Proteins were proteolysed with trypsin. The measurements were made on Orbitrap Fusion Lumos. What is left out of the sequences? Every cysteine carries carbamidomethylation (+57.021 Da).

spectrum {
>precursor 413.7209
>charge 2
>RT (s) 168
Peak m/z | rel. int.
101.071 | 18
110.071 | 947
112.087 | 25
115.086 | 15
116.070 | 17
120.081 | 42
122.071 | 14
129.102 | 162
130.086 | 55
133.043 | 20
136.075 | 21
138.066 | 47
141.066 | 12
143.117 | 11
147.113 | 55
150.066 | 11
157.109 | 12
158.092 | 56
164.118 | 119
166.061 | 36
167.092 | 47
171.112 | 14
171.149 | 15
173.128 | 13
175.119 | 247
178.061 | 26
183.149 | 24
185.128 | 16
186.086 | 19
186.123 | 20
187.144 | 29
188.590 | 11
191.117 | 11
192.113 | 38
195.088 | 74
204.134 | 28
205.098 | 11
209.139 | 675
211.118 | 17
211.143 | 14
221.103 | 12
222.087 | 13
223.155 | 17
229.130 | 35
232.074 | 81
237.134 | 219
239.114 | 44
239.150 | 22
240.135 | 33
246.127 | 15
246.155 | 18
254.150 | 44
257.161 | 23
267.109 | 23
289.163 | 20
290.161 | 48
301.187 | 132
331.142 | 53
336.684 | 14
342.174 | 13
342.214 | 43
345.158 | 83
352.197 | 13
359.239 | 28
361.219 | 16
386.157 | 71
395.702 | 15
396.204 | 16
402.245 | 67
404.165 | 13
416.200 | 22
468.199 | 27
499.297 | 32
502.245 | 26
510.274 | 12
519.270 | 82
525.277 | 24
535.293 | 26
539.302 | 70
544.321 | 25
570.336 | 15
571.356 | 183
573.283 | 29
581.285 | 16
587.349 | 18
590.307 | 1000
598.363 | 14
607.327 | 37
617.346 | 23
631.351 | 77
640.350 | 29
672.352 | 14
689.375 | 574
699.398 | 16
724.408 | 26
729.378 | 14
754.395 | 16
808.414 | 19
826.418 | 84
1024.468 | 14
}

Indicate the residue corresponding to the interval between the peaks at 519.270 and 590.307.
That is a gap of 71.037, so it matches alanine (A) (residue mass 71.037).

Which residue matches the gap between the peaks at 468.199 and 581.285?
Gap 113.086: leucine or isoleucine (L/I), residue mass 113.084.

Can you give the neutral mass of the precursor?
With 1.00728 as the proton mass, (m/z − 1.00728) × 2 = 825.427 Da.

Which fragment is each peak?
175.119,y1
246.155,y2
359.239,y3
519.270,y4
590.307,y5
689.375,y6
237.134,b2
468.199,b4
581.285,b5
157.109,y1-H2O
158.092,y1-NH3
229.130,y2-NH3
342.214,y3-NH3
502.245,y4-NH3
573.283,y5-NH3
672.352,y6-NH3
290.161,b3-H2O
209.139,a2
143.117,internal VA-CO
171.112,internal VA
185.128,internal LA
232.074,internal AC
331.142,internal VAC
345.158,internal ACL
110.071,imm. H
112.087,imm. R-NH3
133.043,imm. C(cam)

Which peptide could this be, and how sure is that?
HVACLAR - 99%

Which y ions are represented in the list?
y1, y2, y3, y4, y5 and y6.